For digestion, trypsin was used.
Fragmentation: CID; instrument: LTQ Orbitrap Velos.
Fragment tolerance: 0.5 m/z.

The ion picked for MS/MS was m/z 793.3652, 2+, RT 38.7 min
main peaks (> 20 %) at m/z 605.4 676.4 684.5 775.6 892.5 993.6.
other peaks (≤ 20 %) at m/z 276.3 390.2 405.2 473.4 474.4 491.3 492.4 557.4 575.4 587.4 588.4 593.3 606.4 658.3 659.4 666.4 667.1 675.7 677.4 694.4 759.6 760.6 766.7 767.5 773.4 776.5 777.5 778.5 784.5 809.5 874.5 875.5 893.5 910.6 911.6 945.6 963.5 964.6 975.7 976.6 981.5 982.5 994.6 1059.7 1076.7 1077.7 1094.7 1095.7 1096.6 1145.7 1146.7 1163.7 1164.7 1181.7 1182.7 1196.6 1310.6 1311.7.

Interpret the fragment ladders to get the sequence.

With m/z 793.3652 and charge 2+, the precursor has a neutral mass of 1584.716 Da.

In the y series, reading runs from the C-terminus and begins at water plus a proton (19.018):
y2 276.3: +257.3 = maybe A + W, or E + K/Q, or R + T; order not shown
y3 390.2: +113.9 = N
y4 491.3: +101.1 = T
y5 605.4: +114.1 = N
y7 777.5: +172.1 = maybe A + T, or D + G; order not shown
y8 892.5: +115.0 = D
y9 993.6: +101.1 = T
y10 1094.7: +101.1 = T
y11 1181.7: +87.0 = S
What is left from the last y ion to MH+: 404.0 = an unassigned stretch

b ladder, read from the N-terminal end, beginning with a proton (1.007):
b? 405.2: +404.2 = an unassigned stretch
b? 593.3: +188.1 = maybe G + M, or S + T; order not shown
b? 694.4: +101.1 = T
b? 809.5: +115.1 = D
b? 910.6: +101.1 = T
b? 981.5: +70.9 = A
b? 1196.6: +215.1 = maybe K/Q + S, or N + T; order not shown
b? 1310.6: +114.0 = N
What remains between the final b ion and the whole peptide (MH+, less water)? 257.1 = maybe A + W, or E + K/Q, or R + T; order not shown

Together the steps give <gap 404.2>STTDTANTN<gap 257.3>, with each open stretch written as its mass.

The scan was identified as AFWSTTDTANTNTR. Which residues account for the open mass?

Gap 404.2 -> AFW (404.185)
Gap 257.3 -> TR (257.149)
Calculated mass 1584.717 Da; observed 1584.716 Da.

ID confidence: 99%
Peak labels: 276.3 [y2], 390.2 [y3], 491.3 [y4], 605.4 [y5], 777.5 [y7], 892.5 [y8], 993.6 [y9], 1094.7 [y10], 1181.7 [y11], 684.5 [y12 2+], 405.2 [b3], 593.3 [b5], 694.4 [b6], 809.5 [b7], 910.6 [b8], 981.5 [b9], 1196.6 [b11], 1310.6 [b12], 473.4 [y4-H2O], 587.4 [y5-H2O], 658.3 [y6-H2O], 874.5 [y8-H2O], 1076.7 [y10-H2O], 1163.7 [y11-H2O], 1164.7 [y11-NH3], 675.7 [y12-H2O 2+], 575.4 [b5-H2O], 963.5 [b9-H2O], 666.4 [a6], 676.4 [y6 or b6-H2O], 784.5 [precursor-H2O 2+], 606.4 [y5 isotope], 778.5 [y7 isotope], 893.5 [y8 isotope], 911.6 [b8 isotope], 964.6 [b9-H2O isotope], 982.5 [b9 isotope], 994.6 [y9 isotope], 1077.7 [y10-H2O isotope], 1182.7 [y11 isotope], 1311.7 [b12 isotope]